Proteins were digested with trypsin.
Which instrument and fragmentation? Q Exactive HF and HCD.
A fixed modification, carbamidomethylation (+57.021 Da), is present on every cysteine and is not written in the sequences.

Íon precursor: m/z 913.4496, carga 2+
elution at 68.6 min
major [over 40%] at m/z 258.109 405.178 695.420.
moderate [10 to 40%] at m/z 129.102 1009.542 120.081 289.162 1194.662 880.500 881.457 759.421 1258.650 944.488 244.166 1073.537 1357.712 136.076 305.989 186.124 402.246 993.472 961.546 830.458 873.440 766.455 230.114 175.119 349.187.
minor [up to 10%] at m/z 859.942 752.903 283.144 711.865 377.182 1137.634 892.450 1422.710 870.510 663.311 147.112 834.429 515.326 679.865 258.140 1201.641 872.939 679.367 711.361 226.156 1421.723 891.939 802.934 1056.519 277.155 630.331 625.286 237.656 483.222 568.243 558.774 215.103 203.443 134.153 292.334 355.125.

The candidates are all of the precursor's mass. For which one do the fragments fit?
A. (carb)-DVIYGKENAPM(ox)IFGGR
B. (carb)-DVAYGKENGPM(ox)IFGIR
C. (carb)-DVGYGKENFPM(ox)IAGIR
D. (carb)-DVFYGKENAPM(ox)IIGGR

(carb)-DVFYGKENAPM(ox)IIGGR, candidate D. The b and y ions that match come to 4 for A, 3 for B, 4 for C and 16 for D.

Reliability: 0.85
Explained peaks: 258.109 b2, 405.178 b3, 695.420 y7-CH4SO, 1009.542 y10-CH4SO, 120.081 imm(F), 289.162 y3, 1194.662 y12-CH4SO, 880.500 y9-CH4SO, 881.457 parent-CH4SO^2+, 759.421 y7, 1258.650 y12, 944.488 y9, 1073.537 y10, 136.076 imm(Y), 186.124 internal-GK, 402.246 y4, 830.458 y8, 766.455 y8-CH4SO, 230.114 a2, 175.119 y1, 349.187 internal-YGK, 711.865 y13^2+ M+1, 377.182 a3, 1137.634 y11-CH4SO, 834.429 y15^2+, 515.326 y5, 679.865 y13-CH4SO^2+ M+1, 1201.641 y11, 679.367 y13-CH4SO^2+, 711.361 y13^2+, 1421.723 y13, 1056.519 y10-NH3, 568.243 b4